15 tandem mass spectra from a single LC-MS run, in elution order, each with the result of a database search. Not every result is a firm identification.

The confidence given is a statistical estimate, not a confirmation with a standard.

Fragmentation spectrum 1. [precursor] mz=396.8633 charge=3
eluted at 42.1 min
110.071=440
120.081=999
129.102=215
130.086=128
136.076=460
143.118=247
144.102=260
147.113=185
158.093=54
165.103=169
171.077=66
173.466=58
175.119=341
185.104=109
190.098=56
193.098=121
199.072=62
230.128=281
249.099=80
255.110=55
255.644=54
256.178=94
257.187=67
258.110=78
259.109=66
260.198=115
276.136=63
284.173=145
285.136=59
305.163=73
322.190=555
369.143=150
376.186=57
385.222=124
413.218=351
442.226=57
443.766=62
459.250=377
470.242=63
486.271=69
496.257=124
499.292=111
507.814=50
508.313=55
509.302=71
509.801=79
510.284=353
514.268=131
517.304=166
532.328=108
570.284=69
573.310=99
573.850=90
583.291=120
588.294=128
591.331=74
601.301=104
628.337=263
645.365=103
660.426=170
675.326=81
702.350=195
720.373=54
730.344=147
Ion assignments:
m/z 175.119: y1 +R
m/z 322.190: y2 +F
m/z 459.250: y3 +H
m/z 230.128: y3++
m/z 588.294: y4 +E
m/z 675.326: y5 +S
m/z 185.104: b1 +[Formyl]-R
m/z 284.173: b2 +V
m/z 413.218: b3 +E
m/z 514.268: b4 +T
m/z 601.301: b5 +S
m/z 730.344: b6 +E
m/z 158.093: y1-NH3
m/z 305.163: y2-NH3
m/z 442.226: y3-NH3
m/z 570.284: y4-H2O
m/z 496.257: b4-H2O
m/z 583.291: b5-H2O
m/z 256.178: a2
m/z 385.222: a3
m/z 486.271: a4
m/z 702.350: a6
m/z 285.136: int(HF)
m/z 110.071: Imm-H
m/z 120.081: Imm-F
Peptide: [Formyl]-RVETSEHFR
Match probability: 0.75

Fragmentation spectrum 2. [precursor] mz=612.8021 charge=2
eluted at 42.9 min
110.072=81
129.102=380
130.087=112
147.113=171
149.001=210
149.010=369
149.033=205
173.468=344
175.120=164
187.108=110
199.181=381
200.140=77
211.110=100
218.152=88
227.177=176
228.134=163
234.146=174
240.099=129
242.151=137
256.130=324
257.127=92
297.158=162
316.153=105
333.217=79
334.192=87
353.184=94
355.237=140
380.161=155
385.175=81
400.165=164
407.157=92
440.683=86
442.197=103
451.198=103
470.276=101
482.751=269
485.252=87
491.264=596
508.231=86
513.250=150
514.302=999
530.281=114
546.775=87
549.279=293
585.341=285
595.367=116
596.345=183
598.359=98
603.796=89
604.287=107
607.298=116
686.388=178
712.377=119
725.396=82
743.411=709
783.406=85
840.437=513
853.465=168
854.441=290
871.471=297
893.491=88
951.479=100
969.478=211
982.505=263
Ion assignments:
m/z 147.113: y1 +K
m/z 234.146: y2 +S
m/z 333.217: y3 +V
m/z 470.276: y4 +H
m/z 712.377: y6 +NQ
m/z 783.406: y7 +A
m/z 840.437: y8 +G
m/z 969.478: y9 +E
m/z 485.252: y9++
m/z 256.130: b2 +[Formyl]-NL
m/z 385.175: b3 +E
m/z 442.197: b4 +G
m/z 129.102: y1-H2O
m/z 130.087: y1-NH3
m/z 951.479: y9-H2O
m/z 228.134: a2
m/z 603.796: precursor-H2O++
m/z 604.287: precursor-NH3++
m/z 110.072: Imm-H
Peptide: [Formyl]-NLEGANQHVSK
Match probability: 0.85
Modified residues: formylation on the N-terminus
Calculated mass: 1223.5895 Da
Share of listed intensity explained: 25%
Cleavages seen: 8 of 10
Stretches of unproven order: N1-L2, N6-Q7

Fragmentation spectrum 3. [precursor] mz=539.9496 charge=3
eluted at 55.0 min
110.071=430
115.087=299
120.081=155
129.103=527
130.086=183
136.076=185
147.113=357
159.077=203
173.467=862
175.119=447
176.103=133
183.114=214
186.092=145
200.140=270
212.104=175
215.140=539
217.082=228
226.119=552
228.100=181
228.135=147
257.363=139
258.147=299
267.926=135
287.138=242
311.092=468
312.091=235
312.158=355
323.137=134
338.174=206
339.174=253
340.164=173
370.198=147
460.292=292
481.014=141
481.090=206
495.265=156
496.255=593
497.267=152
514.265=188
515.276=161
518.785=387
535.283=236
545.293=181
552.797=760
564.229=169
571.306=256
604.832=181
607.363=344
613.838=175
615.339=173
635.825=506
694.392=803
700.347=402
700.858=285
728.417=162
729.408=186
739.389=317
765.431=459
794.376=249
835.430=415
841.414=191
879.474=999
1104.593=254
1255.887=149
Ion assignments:
m/z 175.119: y1 +R
m/z 460.292: y3 +VK[Carboxymethyl]
m/z 607.363: y4 +F
m/z 694.392: y5 +S
m/z 765.431: y6 +A
m/z 879.474: y7 +N
m/z 1104.593: y9 +PQ
m/z 552.797: y9++
m/z 497.267: y13+++
m/z 228.135: b2 +QV
m/z 514.265: b5 +TGQ
m/z 495.265: y8-H2O++
m/z 312.158: b3-NH3
m/z 496.255: b5-H2O
m/z 200.140: a2
m/z 258.147: int(VTG)
m/z 287.138: int(TGQ)
m/z 340.164: int(PQN)
m/z 120.081: Imm-F
Peptide: QVTGQPQNASFVK[Carboxymethyl]R
Match probability: 0.75

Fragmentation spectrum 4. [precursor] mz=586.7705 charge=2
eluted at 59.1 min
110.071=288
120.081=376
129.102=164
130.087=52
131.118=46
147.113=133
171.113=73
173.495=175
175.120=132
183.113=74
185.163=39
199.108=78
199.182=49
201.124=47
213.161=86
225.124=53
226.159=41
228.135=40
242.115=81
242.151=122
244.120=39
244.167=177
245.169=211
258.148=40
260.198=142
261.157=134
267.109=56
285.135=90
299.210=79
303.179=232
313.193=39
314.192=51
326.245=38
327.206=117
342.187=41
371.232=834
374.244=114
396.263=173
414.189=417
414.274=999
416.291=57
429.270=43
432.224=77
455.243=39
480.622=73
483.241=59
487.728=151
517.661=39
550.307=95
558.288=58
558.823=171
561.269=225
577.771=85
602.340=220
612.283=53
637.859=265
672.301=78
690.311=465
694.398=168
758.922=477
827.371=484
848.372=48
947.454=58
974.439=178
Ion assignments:
m/z 175.120: y1 +R
m/z 303.179: y2 +Q
m/z 432.224: y3 +E
m/z 561.269: y4 +E
m/z 690.311: y5 +E
m/z 827.371: y6 +H
m/z 414.189: y6++
m/z 974.439: y7 +F
m/z 487.728: y7++
m/z 199.108: b2 +[Formyl]-AV
m/z 483.241: b4 +FH
m/z 612.283: b5 +E
m/z 672.301: y5-H2O
m/z 171.113: a2
m/z 455.243: a4
m/z 577.771: precursor-H2O++
m/z 110.071: Imm-H
m/z 120.081: Imm-F
Peptide: [Formyl]-AVFHEEEQR
Match probability: 0.75

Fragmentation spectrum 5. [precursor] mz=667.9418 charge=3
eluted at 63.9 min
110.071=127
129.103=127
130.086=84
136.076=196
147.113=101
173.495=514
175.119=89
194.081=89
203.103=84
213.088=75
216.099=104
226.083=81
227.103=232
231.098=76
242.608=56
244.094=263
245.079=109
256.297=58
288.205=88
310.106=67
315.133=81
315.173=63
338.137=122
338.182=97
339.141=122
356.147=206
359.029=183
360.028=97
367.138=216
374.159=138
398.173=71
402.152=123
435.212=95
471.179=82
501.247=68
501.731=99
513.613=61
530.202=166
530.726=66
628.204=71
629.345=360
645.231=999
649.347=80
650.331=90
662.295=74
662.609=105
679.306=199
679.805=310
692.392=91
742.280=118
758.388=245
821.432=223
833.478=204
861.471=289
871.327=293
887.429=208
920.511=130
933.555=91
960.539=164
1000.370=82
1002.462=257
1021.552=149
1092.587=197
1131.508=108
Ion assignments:
m/z 147.113: y1 +K
m/z 629.345: y4 +YYR
m/z 315.173: y4++
m/z 758.388: y5 +E
m/z 887.429: y6 +E
m/z 1002.462: y7 +D
m/z 501.731: y7++
m/z 1131.508: y8 +E
m/z 679.306: y10++ +PE
m/z 367.138: b3 +[Formyl]-SNH
m/z 530.202: b4 +Y
m/z 645.231: b5 +D
m/z 742.280: b6 +P
m/z 871.327: b7 +E
m/z 1000.370: b8 +E
m/z 129.103: y1-H2O
m/z 130.086: y1-NH3
m/z 435.212: y6-H2O++
m/z 628.204: b5-NH3
m/z 339.141: a3
m/z 213.088: int(DP)
m/z 227.103: int(PE)
m/z 245.079: int(ED)
m/z 338.137: int(PEE-H2O)
m/z 356.147: int(PEE)
m/z 110.071: Imm-H
m/z 136.076: Imm-Y
m/z 679.805: y10++ isotope
Peptide: [Formyl]-SNHYDPEEDEEYYRK
Match probability: 0.80
Next best: S[Formyl]NHYDPEEDEEYYRK 0.05

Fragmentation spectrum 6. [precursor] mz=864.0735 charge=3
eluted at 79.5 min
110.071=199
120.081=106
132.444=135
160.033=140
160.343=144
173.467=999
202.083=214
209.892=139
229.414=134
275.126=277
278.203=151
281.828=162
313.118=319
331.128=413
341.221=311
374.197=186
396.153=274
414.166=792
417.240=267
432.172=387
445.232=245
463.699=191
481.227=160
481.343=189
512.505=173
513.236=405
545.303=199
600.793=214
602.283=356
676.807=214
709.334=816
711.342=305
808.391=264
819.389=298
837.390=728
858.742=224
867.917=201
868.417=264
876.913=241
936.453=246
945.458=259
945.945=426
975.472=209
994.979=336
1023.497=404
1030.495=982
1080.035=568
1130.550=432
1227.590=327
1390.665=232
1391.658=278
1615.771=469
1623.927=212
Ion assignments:
m/z 709.334: y6
m/z 837.390: y7 +Q
m/z 936.453: y8 +V
m/z 1023.497: y9 +S
m/z 1227.590: y11 +GF
m/z 1390.665: y12 +Y
m/z 1615.771: y14 +PQ
m/z 808.391: y14++
m/z 876.913: y15++ +H
m/z 945.458: y16++ +H
m/z 994.979: y17++ +V
m/z 1030.495: y18++ +A
m/z 1080.035: y19++ +V
m/z 1130.550: y20++ +T
m/z 331.128: b3 +[Formyl]-SSQ
m/z 432.172: b4 +T
m/z 602.283: b6 +VA
m/z 975.472: b9 +VHH
m/z 600.793: b11++ +PQ
m/z 819.389: y7-H2O
m/z 867.917: y15-H2O++
m/z 313.118: b3-H2O
m/z 414.166: b4-H2O
m/z 513.236: b5-H2O
m/z 868.417: b16-H2O++
m/z 275.126: int(HH)
m/z 374.197: int(VHH)
m/z 445.232: int(AVHH)
m/z 110.071: Imm-H
m/z 120.081: Imm-F
m/z 1391.658: y12 isotope
Peptide: [Formyl]-SSQTVAVHHPQYGFSVQGEYQGR
Match probability: 0.80

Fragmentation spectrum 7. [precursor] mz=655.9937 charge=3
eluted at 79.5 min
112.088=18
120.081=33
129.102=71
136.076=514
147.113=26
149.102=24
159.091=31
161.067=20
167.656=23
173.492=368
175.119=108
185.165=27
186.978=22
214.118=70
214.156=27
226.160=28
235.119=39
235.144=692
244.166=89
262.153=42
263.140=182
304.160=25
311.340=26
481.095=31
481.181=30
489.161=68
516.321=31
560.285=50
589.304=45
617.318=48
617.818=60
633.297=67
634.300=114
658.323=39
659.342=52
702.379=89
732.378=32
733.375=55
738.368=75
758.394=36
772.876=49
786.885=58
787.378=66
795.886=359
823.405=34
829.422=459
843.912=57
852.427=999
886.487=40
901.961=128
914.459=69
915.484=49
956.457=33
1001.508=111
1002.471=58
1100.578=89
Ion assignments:
m/z 175.119: y1 +R
m/z 304.160: y2 +E
m/z 589.304: y5 +SPT
m/z 702.379: y6 +I
m/z 914.459: y8 +PD
m/z 617.318: y10++ +YR
m/z 738.368: y12++ +NQ
m/z 795.886: y13++ +S[Formyl]
m/z 852.427: y14++ +L
m/z 901.961: y15++ +V
m/z 263.140: b2 +YV
m/z 786.885: y13-H2O++
m/z 787.378: y13-NH3++
m/z 843.912: y14-NH3++
m/z 772.876: b13-NH3++
m/z 823.405: b14-NH3++
m/z 235.144: a2
m/z 112.088: Imm-R-NH3
m/z 136.076: Imm-Y
m/z 617.818: y10++ isotope
Peptide: YVLS[Formyl]NQYRPDISPTER
Match probability: 0.90
Modified residues: formylation on S4
Calculated mass: 1964.9592 Da
Share of listed intensity explained: 60%
Cleavages seen: 10 of 15
Stretches of unproven order: N5-Q6, Y7-R8, P9-D10, S12-T14

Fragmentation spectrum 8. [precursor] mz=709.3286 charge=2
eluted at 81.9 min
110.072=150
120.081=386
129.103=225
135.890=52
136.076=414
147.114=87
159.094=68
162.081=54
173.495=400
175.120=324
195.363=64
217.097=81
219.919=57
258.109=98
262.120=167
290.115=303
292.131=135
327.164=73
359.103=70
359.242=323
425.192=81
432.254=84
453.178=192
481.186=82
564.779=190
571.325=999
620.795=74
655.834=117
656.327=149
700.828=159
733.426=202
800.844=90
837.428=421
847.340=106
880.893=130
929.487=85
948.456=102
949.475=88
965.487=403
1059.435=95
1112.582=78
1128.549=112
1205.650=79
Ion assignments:
m/z 175.120: y1 +R
m/z 359.242: y3 +LA
m/z 571.325: y5 +PD
m/z 837.428: y7 +EH
m/z 965.487: y8 +Q
m/z 1128.549: y9 +Y
m/z 564.779: y9++
m/z 290.115: b2 +[Formyl]-NF
m/z 453.178: b3 +Y
m/z 847.340: b6 +QEH
m/z 1059.435: b8 +PD
m/z 948.456: y8-NH3
m/z 262.120: a2
m/z 700.828: precursor-NH3++
m/z 258.109: int(QE)
m/z 292.131: int(YQ)
m/z 110.072: Imm-H
m/z 120.081: Imm-F
m/z 136.076: Imm-Y
Peptide: [Formyl]-NFYQEHPDLAR
Match probability: 0.85
Modified residues: formylation on the N-terminus
Calculated mass: 1416.6422 Da
Share of listed intensity explained: 66%
Cleavages seen: 6 of 10
Stretches of unproven order: N1-F2, E5-H6, P7-D8, L9-A10

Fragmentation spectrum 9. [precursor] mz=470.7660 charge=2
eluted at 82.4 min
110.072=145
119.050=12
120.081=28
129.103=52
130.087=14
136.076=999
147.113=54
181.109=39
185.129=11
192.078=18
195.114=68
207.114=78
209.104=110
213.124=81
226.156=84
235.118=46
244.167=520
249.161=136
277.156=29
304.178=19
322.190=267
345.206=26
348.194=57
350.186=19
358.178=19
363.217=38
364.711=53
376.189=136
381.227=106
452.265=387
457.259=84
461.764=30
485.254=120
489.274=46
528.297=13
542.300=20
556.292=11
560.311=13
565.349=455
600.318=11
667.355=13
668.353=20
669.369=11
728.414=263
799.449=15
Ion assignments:
m/z 147.113: y1 +K
m/z 244.167: y2 +P
m/z 381.227: y3 +H
m/z 452.265: y4 +A
m/z 565.349: y5 +I
m/z 728.414: y6 +Y
m/z 364.711: y6++
m/z 799.449: y7 +A
m/z 213.124: b2 +[Formyl]-LA
m/z 376.189: b3 +Y
m/z 489.274: b4 +I
m/z 560.311: b5 +A
m/z 129.103: y1-H2O
m/z 130.087: y1-NH3
m/z 226.156: y2-H2O
m/z 363.217: y3-H2O
m/z 195.114: b2-H2O
m/z 358.178: b3-H2O
m/z 542.300: b5-H2O
m/z 185.129: a2
m/z 348.194: a3
m/z 461.764: precursor-H2O++
m/z 181.109: int(AH-CO)
m/z 209.104: int(AH)
m/z 249.161: int(YI-CO)
m/z 277.156: int(YI)
m/z 322.190: int(IAH)
m/z 485.254: int(YIAH)
m/z 110.072: Imm-H
m/z 136.076: Imm-Y
Peptide: [Formyl]-LAYIAHPK
Match probability: 0.90
Modified residues: formylation on the N-terminus
Calculated mass: 939.5178 Da
Share of listed intensity explained: 91%
Cleavages seen: 7 of 7
Stretches of unproven order: none

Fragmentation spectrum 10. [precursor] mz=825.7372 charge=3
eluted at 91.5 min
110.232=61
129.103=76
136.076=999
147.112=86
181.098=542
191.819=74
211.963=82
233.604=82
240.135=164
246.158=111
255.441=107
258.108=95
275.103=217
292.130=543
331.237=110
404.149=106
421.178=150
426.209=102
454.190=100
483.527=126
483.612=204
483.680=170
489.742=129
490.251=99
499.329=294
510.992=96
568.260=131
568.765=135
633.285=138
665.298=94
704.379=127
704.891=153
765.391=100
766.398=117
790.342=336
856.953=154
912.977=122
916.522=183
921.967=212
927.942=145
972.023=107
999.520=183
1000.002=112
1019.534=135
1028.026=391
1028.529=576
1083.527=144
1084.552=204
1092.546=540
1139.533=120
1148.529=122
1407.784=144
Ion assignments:
m/z 147.112: y1 +K
m/z 331.237: y3 +AI
m/z 499.329: y5 +PA
m/z 916.522: y10
m/z 704.379: y12++ +HK[Biotin]
m/z 856.953: y15++ +SAF
m/z 999.520: y18++ +GVE
m/z 1028.026: y19++ +G
m/z 1092.546: y20++ +E
m/z 292.130: b2 +YQ
m/z 421.178: b3 +E
m/z 129.103: y1-H2O
m/z 912.977: y16-NH3++
m/z 1019.534: y19-NH3++
m/z 1083.527: y20-H2O++
m/z 275.103: b2-NH3
m/z 404.149: b3-NH3
m/z 240.135: int(APA)
m/z 136.076: Imm-Y
m/z 1028.529: y19++ isotope
Peptide: YQEGGVESAFHK[Biotin]TSTGAPAAIK
Match probability: 0.35

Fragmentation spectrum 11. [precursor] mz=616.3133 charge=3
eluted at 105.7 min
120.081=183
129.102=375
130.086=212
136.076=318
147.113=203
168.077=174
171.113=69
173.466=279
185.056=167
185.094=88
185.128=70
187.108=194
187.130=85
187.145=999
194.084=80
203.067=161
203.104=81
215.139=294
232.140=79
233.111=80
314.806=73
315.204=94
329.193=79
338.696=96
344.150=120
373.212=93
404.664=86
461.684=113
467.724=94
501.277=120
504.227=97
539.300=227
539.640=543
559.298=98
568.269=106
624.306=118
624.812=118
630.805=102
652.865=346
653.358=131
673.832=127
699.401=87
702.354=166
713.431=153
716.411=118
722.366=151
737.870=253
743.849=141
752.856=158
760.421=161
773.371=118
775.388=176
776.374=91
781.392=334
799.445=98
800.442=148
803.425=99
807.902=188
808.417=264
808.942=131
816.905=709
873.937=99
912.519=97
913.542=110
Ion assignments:
m/z 147.113: y1 +K
m/z 187.108: y3++ +PE
m/z 713.431: y6 +LLN
m/z 673.832: y12++
m/z 702.354: y13++ +G
m/z 737.870: y14++ +A
m/z 781.392: y15++ +S
m/z 816.905: y16++ +A
m/z 215.139: b2 +TL
m/z 373.212: b4 +AS
m/z 501.277: b6 +AG
m/z 129.102: y1-H2O
m/z 130.086: y1-NH3
m/z 807.902: y16-H2O++
m/z 187.145: a2
Peptide: TLASAGGPDNLVLLNPEK, carrying a calcium ion in place of two protons (+37.947 Da) at an undetermined site
Match probability: 0.40

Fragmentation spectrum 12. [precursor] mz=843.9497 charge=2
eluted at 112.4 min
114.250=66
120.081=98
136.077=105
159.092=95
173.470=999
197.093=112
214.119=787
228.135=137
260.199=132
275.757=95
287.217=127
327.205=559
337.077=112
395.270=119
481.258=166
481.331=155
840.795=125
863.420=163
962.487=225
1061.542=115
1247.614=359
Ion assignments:
m/z 260.199: y2 +LK
m/z 863.420: y8
m/z 962.487: y9 +V
m/z 1061.542: y10 +V
m/z 1247.614: y12 +GE
m/z 214.119: b2 +VN
m/z 327.205: b3 +I
m/z 197.093: b2-NH3
m/z 228.135: int(NI)
Peptide: VNIIGEVVDQGSTN[Deamidated]LK
Match probability: 0.85
Modified residues: deamidation on N14
Calculated mass: 1685.8836 Da
Share of listed intensity explained: 53%
Cleavages seen: 7 of 15
Stretches of unproven order: V1-N2, G5-E6, D9-N14, L15-K16

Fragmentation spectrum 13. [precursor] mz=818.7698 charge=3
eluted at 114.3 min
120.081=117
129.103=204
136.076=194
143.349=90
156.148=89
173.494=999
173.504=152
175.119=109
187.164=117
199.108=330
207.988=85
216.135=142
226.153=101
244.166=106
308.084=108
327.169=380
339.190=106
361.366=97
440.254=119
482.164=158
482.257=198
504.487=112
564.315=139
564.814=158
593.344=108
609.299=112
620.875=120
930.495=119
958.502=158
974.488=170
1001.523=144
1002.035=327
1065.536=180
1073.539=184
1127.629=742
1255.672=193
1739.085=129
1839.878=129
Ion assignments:
m/z 175.119: y1 +R
m/z 1127.629: y10
m/z 564.315: y10++
m/z 1255.672: y11 +Q
m/z 199.108: b2 +[Formyl]-GL
m/z 327.169: b3 +Q
m/z 440.254: b4 +L
m/z 564.814: y10++ isotope
Peptide: [Formyl]-GLQLGQTSTATIQPSQQAQIVTR
Match probability: 0.40

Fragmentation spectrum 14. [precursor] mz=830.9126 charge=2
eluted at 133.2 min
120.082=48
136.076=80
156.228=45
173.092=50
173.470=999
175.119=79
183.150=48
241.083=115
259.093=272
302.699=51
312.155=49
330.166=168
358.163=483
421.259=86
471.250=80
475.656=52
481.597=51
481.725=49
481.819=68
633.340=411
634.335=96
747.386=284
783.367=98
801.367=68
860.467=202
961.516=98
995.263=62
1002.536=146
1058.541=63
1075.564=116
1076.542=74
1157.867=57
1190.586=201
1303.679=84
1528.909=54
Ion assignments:
m/z 175.119: y1 +R
m/z 421.259: y3 +FV
m/z 633.340: y5 +PD
m/z 747.386: y6 +N
m/z 860.467: y7 +L
m/z 961.516: y8 +T
m/z 1075.564: y9 +N
m/z 1190.586: y10 +D
m/z 1303.679: y11 +I
m/z 259.093: b2 +[Formyl]-TE
m/z 358.163: b3 +V
m/z 471.250: b4 +I
m/z 801.367: b7 +DNT
m/z 1058.541: y9-NH3
m/z 241.083: b2-H2O
m/z 330.166: a3
m/z 120.082: Imm-F
Peptide: [Formyl]-TEVIDNTLNPDFVR
Match probability: 0.90
Modified residues: formylation on the N-terminus
Calculated mass: 1659.8104 Da
Share of listed intensity explained: 57%
Cleavages seen: 10 of 13
Stretches of unproven order: T1-E2, P10-D11, F12-V13

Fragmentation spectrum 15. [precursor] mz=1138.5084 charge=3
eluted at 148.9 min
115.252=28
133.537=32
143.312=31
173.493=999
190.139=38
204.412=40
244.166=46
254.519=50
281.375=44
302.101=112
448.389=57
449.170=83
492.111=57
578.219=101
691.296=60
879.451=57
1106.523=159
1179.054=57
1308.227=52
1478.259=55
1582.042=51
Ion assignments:
m/z 244.166: y2 +PK
m/z 1106.523: y9
m/z 302.101: b3 +[Formyl]-SEG
m/z 449.170: b4 +F
m/z 578.219: b5 +E
m/z 691.296: b6 +L
Peptide: [Formyl]-SEGFELYNNSTQNGSPESPQLPWAEYSEPK
Match probability: 0.35

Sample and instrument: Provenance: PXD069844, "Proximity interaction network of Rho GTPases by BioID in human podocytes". The specimen is from Homo sapiens. Conditions of this sample: material: immortalized podocytes, streptavidin pulldown; treatment: BioID bait Rac1; genotype: wild type. Proteolytic enzyme: trypsin. The mass spectrometer was Orbitrap Fusion.